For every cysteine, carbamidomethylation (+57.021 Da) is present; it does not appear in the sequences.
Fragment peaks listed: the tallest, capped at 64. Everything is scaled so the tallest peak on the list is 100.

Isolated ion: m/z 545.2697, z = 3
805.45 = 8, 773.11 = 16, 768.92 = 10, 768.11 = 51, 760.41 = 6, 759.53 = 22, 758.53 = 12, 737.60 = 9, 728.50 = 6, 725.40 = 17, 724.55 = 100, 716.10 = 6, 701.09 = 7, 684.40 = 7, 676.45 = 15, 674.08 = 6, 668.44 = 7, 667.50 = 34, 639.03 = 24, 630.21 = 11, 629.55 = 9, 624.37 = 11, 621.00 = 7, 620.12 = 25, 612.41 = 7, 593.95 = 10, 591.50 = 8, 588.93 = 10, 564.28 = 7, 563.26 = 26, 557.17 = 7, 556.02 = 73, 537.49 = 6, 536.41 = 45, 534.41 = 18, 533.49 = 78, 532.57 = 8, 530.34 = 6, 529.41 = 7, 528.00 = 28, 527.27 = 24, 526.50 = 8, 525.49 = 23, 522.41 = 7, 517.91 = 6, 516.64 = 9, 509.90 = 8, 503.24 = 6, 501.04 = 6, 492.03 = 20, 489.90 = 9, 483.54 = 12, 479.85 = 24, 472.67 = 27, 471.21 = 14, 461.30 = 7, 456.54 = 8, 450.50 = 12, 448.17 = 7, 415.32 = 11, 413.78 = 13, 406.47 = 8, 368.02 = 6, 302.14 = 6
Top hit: RVSNGPFAEIDSWR
Posterior probability: 90%
Runners-up: n/a
Mods: none | Molecular formula: C72H108N22O22 | Explained intensity: 16% | Cleavages seen: 5 of 13 | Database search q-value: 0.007 | From protein: Uncharacterized protein (CHLRE_10g463370v5, A0A2K3DC16) | Protein positions: 183-196 | Organism: Chlamydomonas reinhardtii | Residues the ladder does not order: R1-F7, S12-R14
Interpreted peaks: y3 = 448.17 | y4 = 563.26 | y5 = 676.45 | y6 = 805.45 | b7 = 758.53 | b8^2 = 415.32 | b9^2 = 479.85 | b10^2 = 536.41 | b11^2 = 593.95 | y4 13C = 564.28

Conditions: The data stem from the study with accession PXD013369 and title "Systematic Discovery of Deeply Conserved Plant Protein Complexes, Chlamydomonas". The biological source of the sample is Chlamydomonas reinhardtii. Sample details: run type: fraction series; strain: UTEX 2337 (cell wall-less); material: whole cells; extract: nuclear extract (CelLytic PN kit); method: size exclusion fractionation (BioSep-SEC-s4000), Orbitrap Fusion; fraction: 34. Protein cleavage by trypsin. The fragment scans are low resolution (about ±0.5 m/z).